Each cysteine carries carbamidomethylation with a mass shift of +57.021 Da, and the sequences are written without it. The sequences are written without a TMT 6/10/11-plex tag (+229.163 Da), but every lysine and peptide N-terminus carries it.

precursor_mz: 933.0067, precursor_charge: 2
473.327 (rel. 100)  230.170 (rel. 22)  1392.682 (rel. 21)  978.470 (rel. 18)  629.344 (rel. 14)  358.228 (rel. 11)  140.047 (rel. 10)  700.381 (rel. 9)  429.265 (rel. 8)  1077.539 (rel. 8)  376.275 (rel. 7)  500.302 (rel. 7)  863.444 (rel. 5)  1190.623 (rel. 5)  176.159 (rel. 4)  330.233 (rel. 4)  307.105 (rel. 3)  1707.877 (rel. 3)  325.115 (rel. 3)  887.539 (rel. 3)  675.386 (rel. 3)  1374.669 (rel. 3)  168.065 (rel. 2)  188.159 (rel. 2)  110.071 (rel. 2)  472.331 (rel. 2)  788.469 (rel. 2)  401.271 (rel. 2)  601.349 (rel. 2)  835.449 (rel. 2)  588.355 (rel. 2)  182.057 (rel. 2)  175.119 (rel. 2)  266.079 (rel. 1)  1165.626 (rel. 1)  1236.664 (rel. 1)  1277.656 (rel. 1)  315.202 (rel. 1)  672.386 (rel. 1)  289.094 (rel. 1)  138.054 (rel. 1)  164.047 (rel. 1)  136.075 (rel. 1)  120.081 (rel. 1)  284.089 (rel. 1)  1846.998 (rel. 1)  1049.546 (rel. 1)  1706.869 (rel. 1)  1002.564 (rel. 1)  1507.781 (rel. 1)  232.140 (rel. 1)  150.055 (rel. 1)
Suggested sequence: QAAEAYDVLSDPK (high)
Modifications: only the fixed ones | Mass error: +0.2 ppm | Share of listed intensity explained: 84% | Organism: Nematostella vectensis | Precursor neutral mass: 1863.999 Da | Order taken from the database: none
Fragment matches: 136.075 immonium Y; 230.170 tag ion; 330.233 a1; 358.228 b1; 376.275 y1; 401.271 a2; 429.265 b2; 473.327 y2; 500.302 b3; 588.355 y3; 601.349 a4; 629.344 b4; 672.386 a5; 675.386 y4; 700.381 b5; 788.469 y5; 835.449 a6; 863.444 b6; 887.539 y6; 978.470 b7; 1002.564 y7; 1049.546 a8; 1077.539 b8; 1165.626 y8; 1190.623 b9; 1236.664 y9; 1277.656 b10; 1374.669 b11-H2O; 1392.682 b11; 1507.781 y12

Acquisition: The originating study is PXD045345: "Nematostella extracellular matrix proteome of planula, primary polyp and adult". The sample was sourced from Nematostella vectensis. Sample details: material: decellularized mesoglea (extracellular matrix). Digest: trypsin. The instrument used was Q Exactive.